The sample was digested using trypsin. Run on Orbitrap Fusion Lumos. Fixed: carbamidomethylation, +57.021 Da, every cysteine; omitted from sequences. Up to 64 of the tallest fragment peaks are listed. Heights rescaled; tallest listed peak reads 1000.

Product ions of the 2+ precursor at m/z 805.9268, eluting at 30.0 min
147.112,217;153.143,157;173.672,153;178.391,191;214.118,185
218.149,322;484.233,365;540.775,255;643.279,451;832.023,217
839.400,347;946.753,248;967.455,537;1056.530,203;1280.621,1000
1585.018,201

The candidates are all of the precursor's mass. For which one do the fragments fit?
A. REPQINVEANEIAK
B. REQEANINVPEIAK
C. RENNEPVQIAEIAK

The answer is C. The number of matched b and y ions is 3 for A, 3 for B and 8 for C.

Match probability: 99%
Assignments: 1280.621 (b11); 967.455 (b8); 643.279 (b5); 484.233 (b8++); 839.400 (b7); 218.149 (y2); 540.775 (b9++); 147.112 (y1)